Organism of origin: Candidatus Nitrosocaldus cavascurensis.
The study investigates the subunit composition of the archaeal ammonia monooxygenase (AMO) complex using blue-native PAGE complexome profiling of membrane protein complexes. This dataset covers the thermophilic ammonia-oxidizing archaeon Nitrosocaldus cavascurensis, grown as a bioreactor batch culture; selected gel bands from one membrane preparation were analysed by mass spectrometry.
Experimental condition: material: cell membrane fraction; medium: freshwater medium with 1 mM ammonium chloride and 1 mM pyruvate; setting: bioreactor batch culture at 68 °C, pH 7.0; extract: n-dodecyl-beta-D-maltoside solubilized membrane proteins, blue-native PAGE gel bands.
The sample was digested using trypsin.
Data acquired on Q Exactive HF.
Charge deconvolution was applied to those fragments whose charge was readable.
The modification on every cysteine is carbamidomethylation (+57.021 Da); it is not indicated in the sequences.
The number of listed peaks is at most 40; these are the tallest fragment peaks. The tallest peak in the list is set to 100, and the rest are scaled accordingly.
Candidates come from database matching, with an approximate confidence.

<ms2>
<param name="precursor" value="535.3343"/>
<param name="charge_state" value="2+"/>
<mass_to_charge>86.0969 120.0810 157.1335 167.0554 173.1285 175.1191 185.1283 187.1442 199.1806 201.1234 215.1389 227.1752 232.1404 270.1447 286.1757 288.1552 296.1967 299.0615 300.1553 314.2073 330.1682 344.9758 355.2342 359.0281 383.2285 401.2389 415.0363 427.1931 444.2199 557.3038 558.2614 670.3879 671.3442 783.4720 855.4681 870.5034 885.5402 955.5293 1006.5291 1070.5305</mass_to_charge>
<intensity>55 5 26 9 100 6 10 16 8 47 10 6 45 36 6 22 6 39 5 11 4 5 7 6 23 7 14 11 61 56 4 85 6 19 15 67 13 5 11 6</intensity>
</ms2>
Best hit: AIDVAQIIVK
P(correct): 60%
Neutral mass: 1068.654 Da
Ion assignments:
mz,ion
86.0969,L/I immonium
157.1335,a(2)
185.1283,b(2)
300.1553,b(3)
885.5402,y(8)